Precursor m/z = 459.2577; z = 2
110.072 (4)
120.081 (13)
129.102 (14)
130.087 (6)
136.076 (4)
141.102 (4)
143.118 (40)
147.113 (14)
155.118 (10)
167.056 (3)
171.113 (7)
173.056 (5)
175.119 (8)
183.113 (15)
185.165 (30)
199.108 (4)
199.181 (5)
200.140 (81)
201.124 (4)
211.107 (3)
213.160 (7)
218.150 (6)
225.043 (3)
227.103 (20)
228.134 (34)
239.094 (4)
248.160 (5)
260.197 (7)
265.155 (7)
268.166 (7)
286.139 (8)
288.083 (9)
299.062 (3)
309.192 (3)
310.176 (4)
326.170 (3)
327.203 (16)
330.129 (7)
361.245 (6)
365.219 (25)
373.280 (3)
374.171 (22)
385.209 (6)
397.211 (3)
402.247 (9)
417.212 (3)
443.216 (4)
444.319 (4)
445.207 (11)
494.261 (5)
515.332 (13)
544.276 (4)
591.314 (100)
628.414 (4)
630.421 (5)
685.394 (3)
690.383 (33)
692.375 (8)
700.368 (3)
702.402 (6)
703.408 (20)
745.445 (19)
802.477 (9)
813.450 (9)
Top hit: NLVPEFAK, very strong, 99%
PTMs: none | Elemental formula: C43H68N10O12 | Monoisotopic mass: 916.5018 Da | Error: -1.1 ppm | Explained intensity: 61% | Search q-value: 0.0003 | Organism: Trypanosoma brucei | Observed mass: 916.501 Da | Stretches of unproven order: N1-L2
Peak identities:
110.072 (4) [none]
120.081 (13) [imm F]
129.102 (14) [y1-H2O]
130.087 (6) [y1-NH3]
136.076 (4) [none]
141.102 (4) [none]
143.118 (40) [none]
147.113 (14) [y1]
155.118 (10) [none]
167.056 (3) [none]
171.113 (7) [none]
173.056 (5) [none]
175.119 (8) [none]
183.113 (15) [none]
185.165 (30) [internal LV-CO]
199.108 (4) [internal PE-CO]
199.181 (5) [none]
200.140 (81) [a2]
201.124 (4) [y2-NH3]
211.107 (3) [b2-NH3]
213.160 (7) [internal LV]
218.150 (6) [y2]
225.043 (3) [none]
227.103 (20) [internal PE]
228.134 (34) [b2]
239.094 (4) [none]
248.160 (5) [none]
260.197 (7) [none]
265.155 (7) [none]
268.166 (7) [none]
286.139 (8) [none]
288.083 (9) [none]
299.062 (3) [none]
309.192 (3) [b3-H2O]
310.176 (4) [b3-NH3]
326.170 (3) [internal VPE]
327.203 (16) [b3]
330.129 (7) [none]
361.245 (6) [none]
365.219 (25) [y3]
373.280 (3) [none]
374.171 (22) [internal PEF]
385.209 (6) [none]
397.211 (3) [none]
402.247 (9) [none]
417.212 (3) [none]
443.216 (4) [none]
444.319 (4) [none]
445.207 (11) [internal PEFA]
494.261 (5) [y4]
515.332 (13) [none]
544.276 (4) [none]
591.314 (100) [y5]
628.414 (4) [none]
630.421 (5) [none]
685.394 (3) [none]
690.383 (33) [y6]
692.375 (8) [none]
700.368 (3) [b6]
702.402 (6) [none]
703.408 (20) [none]
745.445 (19) [none]
802.477 (9) [none]
813.450 (9) [none]

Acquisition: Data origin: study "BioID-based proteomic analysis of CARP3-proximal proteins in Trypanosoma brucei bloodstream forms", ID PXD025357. The sample was taken from Trypanosoma brucei. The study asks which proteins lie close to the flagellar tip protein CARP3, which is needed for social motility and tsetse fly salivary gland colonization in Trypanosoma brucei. Experimental condition: material: cells; time: bloodstream form. Protein digestion was performed with trypsin. Source instrument: Q Exactive. Peaks come from MaxQuant's processed lists, in which most multiply charged fragments are given as 1+.